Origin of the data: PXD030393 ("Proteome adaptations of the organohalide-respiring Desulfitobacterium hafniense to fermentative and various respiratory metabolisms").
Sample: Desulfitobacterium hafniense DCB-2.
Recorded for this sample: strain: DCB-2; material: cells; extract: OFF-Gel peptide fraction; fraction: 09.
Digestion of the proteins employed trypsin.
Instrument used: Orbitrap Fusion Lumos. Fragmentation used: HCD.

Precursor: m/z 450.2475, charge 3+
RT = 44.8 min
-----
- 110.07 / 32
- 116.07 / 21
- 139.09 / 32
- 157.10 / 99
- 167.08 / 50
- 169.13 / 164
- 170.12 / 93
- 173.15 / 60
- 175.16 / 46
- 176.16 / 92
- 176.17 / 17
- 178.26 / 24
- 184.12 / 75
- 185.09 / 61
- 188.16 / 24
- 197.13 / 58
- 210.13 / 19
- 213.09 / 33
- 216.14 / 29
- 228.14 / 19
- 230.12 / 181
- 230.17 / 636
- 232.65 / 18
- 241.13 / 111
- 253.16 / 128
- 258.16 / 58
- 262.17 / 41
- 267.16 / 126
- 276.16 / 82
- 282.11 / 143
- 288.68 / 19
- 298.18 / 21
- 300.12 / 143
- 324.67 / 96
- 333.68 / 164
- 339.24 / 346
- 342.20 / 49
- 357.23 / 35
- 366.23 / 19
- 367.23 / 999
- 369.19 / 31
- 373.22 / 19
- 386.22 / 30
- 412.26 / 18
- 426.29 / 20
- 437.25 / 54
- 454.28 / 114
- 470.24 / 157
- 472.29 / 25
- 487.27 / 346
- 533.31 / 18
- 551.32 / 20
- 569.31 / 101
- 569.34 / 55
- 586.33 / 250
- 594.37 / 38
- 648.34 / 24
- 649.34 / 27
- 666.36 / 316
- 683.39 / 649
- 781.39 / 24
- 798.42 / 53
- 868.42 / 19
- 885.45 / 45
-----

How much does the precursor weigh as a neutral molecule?
The m/z less the proton mass (1.00728), all multiplied by 3, is 1347.721 Da.

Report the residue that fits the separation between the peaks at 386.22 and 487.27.
The gap comes to 101.05. The residue that fits is threonine (T), residue mass 101.05.

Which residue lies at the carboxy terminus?
Asparagine, written N.

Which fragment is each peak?
230.12 = y(2) | 386.22 = y(3) | 487.27 = y(4) | 586.33 = y(5) | 683.39 = y(6) | 342.20 = y(6)++ | 798.42 = y(7) | 885.45 = y(8) | 367.23 = b(1) | 184.12 = b(1)++ | 232.65 = b(2)++ | 551.32 = b(3) | 276.16 = b(3)++ | 333.68 = b(4)++ | 213.09 = y(2)-NH3 | 369.19 = y(3)-NH3 | 470.24 = y(4)-NH3 | 569.31 = y(5)-NH3 | 666.36 = y(6)-NH3 | 781.39 = y(7)-NH3 | 868.42 = y(8)-NH3 | 533.31 = b(3)-H2O | 267.16 = b(3)-H2O++ | 648.34 = b(4)-H2O | 324.67 = b(4)-H2O++ | 339.24 = a(1) | 157.10 = int. PS-CO | 167.08 = int. PS-H2O | 169.13 = int. PV-CO | 185.09 = int. PS | 197.13 = int. PV | 258.16 = int. TR | 282.11 = int. PSD-H2O | 298.18 = int. PVT | 300.12 = int. PSD | 357.23 = int. VTR | 454.28 = int. PVTR | 110.07 = imm. H | 230.17 = tag ion

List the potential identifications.
(tmt)-HPSDPVTRPN
Reliability: 0.99

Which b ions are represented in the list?
b1, b2, b3 and b4.

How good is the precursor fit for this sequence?
Calculated m/z 450.2439 implies an error of +8.0 ppm.

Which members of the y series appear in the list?
y2, y3, y4, y5, y6, y7 and y8.

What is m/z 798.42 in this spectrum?
At m/z 798.42 the ion is y(7), which denotes the last 7 residues (DPVTRPN), charge 1+.